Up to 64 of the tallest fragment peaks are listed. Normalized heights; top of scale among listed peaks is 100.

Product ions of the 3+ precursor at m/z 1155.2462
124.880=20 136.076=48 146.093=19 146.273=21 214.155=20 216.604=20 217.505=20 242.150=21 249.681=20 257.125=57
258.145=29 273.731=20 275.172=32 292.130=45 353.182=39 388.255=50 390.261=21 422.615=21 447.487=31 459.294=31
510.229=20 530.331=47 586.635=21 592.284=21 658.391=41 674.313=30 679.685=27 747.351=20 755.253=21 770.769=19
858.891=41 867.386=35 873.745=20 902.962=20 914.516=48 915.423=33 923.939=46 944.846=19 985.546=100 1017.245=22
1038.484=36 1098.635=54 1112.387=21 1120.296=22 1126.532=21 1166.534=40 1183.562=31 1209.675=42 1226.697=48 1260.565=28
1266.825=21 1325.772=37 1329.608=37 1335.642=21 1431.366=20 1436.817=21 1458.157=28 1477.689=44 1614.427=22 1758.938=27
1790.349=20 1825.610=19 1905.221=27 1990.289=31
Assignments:
| m/z | ion |
|---|---|
| 275.172 | y2 +QK |
| 388.255 | y3 +L |
| 459.294 | y4 +A |
| 530.331 | y5 +A |
| 658.391 | y6 +Q |
| 914.516 | y8 +QQ |
| 985.546 | y9 +A |
| 1098.635 | y10 +L |
| 1226.697 | y11 +Q |
| 1325.772 | y12 +V |
| 242.150 | b2 +QL |
| 1183.562 | b9 |
| 592.284 | b9^2 |
| 867.386 | b13^2 |
| 923.939 | b14^2 +L |
| 258.145 | y2-17 |
| 1209.675 | y11-17 |
| 353.182 | b3-17 |
| 747.351 | b6-17 |
| 1038.484 | b8-17 |
| 1166.534 | b9-17 |
| 1329.608 | b10-17 |
| 858.891 | b13-17^2 |
| 915.423 | b14-17^2 |
| 214.155 | a2 |
| 257.125 | int. QQ |
| 292.130 | int. YQ |
| 136.076 | immonium Y |
Top hit: QLQEQHYQQYMQQLYQVQLAQQQAALQK at M+1
Conf.: highly likely, 90%
PTMs: none
Elemental formula: C152H236N44O47S
Theoretical neutral mass: 3461.7150 Da
Protein: Golgi resident protein GCP60 (ACBD3, Q9H3P7)
Position in protein: 279-306
Taxon: Homo sapiens

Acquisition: The analysed material came from Homo sapiens. Protein cleavage by trypsin. The fragmentation method was HCD.